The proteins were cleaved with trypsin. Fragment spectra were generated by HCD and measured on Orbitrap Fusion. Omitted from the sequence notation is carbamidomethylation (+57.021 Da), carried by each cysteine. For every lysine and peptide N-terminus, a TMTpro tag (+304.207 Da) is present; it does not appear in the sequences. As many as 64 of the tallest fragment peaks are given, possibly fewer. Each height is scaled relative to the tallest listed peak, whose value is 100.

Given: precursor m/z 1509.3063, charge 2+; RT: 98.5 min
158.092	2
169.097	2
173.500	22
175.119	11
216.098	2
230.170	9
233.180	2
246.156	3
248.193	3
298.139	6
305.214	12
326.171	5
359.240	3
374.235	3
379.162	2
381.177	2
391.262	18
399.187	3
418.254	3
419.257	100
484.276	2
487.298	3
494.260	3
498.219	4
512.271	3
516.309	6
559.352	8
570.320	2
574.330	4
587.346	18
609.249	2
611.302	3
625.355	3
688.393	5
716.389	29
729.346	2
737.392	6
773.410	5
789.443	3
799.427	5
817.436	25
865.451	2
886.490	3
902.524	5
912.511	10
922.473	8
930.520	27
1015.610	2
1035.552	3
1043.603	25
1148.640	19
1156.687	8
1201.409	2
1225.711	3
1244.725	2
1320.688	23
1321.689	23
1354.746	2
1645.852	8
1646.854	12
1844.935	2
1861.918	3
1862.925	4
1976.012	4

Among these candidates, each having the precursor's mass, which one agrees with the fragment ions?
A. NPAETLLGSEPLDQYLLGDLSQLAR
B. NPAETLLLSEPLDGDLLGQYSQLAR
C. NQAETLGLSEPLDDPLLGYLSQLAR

B, sequence NPAETLLLSEPLDGDLLGQYSQLAR. Looking at matched b and y ions, we get 12 for A, 21 for B and 6 for C.

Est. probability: 99%
Fragment matches:
ion	m/z
y1-NH3	158.092
int(PA)	169.097
y1	175.119
int(SQ)	216.098
y2	246.156
int(PAE)	298.139
tag ion	305.214
int(PLD)	326.171
y3	359.240
int(QYS)	379.162
a1	391.262
int(PAET)	399.187
b1	419.257
y4	487.298
int(PLDGD)	498.219
int(PAETL)	512.271
b2	516.309
a3	559.352
b3-NH3	570.320
y5	574.330
b3	587.346
int(PLDGDL)	611.302
int(PAETLL)	625.355
a4	688.393
b4	716.389
y6	737.392
a5	789.443
b5-H2O	799.427
b5	817.436
y7	865.451
a6	902.524
b6-H2O	912.511
y8	922.473
b6	930.520
a7	1015.610
y9	1035.552
b7	1043.603
y10	1148.640
b8	1156.687
b9-H2O	1225.711
y12	1320.688
y12 isotope	1321.689
b10-H2O	1354.746
y15	1645.852
y15 isotope	1646.854
y17	1861.918
y17 isotope	1862.925